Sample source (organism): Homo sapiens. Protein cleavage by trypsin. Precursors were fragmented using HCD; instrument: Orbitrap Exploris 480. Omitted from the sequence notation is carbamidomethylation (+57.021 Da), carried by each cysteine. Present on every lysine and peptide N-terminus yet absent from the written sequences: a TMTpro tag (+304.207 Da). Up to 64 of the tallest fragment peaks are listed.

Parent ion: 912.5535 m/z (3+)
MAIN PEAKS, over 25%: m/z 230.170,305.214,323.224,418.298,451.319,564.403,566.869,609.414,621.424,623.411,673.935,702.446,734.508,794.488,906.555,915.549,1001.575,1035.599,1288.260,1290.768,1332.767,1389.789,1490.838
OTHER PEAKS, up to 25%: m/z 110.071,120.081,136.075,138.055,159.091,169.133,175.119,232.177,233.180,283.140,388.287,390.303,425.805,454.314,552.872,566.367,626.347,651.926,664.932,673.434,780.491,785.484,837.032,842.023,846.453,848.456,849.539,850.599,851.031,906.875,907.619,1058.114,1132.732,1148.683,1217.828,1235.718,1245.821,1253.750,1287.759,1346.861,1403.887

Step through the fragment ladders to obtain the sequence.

Given a precursor m/z of 912.5535 and a charge of 3+, the neutral mass equals 2734.639 Da.

Stepping through the y ions from the C-terminus, beginning from water plus a proton (19.018):
y1 451.319: +432.301 = K(+304.21)
y2 564.403: +113.084 = L/I
y3 621.424: +57.021 = G
y4 734.508: +113.084 = L/I
y5 849.539: +115.031 = D
y6 906.555: +57.016 = G
y7 1035.599: +129.044 = E
y8 1148.683: +113.084 = L/I
y9 1235.718: +87.035 = S
y10 1332.767: +97.049 = P
y11 1389.789: +57.022 = G
y12 1490.838: +101.049 = T
Subtract the last y ion from the whole peptide (MH+): 1244.81 = residues not identified by this step

b series read N-terminus first; origin at a proton (1.007):
b1 418.298: +417.291 = L/I with the terminal +304.21
b2 850.599: +432.301 = K(+304.21)
b3 907.619: +57.020 = G
b5 1132.732: +225.113 = a gap that could be P + Q
b6 1245.821: +113.089 = L/I
b7 1346.861: +101.040 = T
b8 1403.887: +57.026 = G

Combined: LKG<gap 225.113>LTGPSLEGDLGLK. These steps give only the mass of each gap. I and L are not distinguished.

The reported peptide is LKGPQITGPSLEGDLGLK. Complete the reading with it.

225.113: PQ, 225.111 by calculation
The peptide's calculated mass is 2734.641 Da.

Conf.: high
Fragment assignments:
ion	m/z
int. GPQ	283.140
tag ion	305.214
a1	390.303
b1	418.298
b2^2+	425.805
y1	451.319
b3^2+	454.314
y2	564.403
b5^2+	566.869
y3	621.424
b6^2+	623.411
b7-18^2+	664.932
b7^2+	673.935
b8^2+	702.446
y4	734.508
b10-18^2+	785.484
b10^2+	794.488
b11-18^2+	842.023
y5	849.539
b2	850.599
b11^2+	851.031
y6	906.555
p-17^3+	906.875
b3	907.619
b12^2+	915.549
b14^2+	1001.575
y7	1035.599
b15^2+	1058.114
b5	1132.732
y8	1148.683
a6	1217.828
y9	1235.718
b6	1245.821
y10	1332.767
b7	1346.861
y11	1389.789
b8	1403.887
y12	1490.838